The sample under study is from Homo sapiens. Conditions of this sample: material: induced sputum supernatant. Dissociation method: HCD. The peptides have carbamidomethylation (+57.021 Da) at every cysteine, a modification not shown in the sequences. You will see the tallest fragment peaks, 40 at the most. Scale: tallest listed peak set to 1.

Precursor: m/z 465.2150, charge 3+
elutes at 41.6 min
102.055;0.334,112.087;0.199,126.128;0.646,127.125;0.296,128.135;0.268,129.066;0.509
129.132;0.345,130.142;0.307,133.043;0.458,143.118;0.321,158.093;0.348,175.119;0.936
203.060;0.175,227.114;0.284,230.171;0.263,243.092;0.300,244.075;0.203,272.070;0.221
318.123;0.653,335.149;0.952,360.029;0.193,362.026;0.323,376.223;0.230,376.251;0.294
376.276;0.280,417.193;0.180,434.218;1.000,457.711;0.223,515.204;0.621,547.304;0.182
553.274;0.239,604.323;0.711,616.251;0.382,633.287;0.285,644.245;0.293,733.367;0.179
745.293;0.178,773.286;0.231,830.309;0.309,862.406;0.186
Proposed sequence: QCSREEGLVCR (prob. 99%)
Chemical formula: C53H92N20O20S2; Monoisotopic mass: 1392.6238 Da; Backbone bonds with an ion: 9 of 10; From protein: Mucin-5AC (MUC5AC, P98088); Order not shown by the fragments: S3-R4
Assigned peaks:
y1: 175.119
y2: 335.149
y3: 434.218
y4: 547.304
y5: 604.323
y6: 733.367
y7: 862.406
y9++: 553.274
y10++: 633.287
y1-NH3: 158.093
y2-NH3: 318.123
y3-NH3: 417.193
b2-NH3: 272.070
b4-NH3: 515.204
b5-NH3: 644.245
b6-NH3: 773.286
b7-NH3: 830.309
E immonium: 102.055
R-NH3 immonium: 112.087
C(cam) immonium: 133.043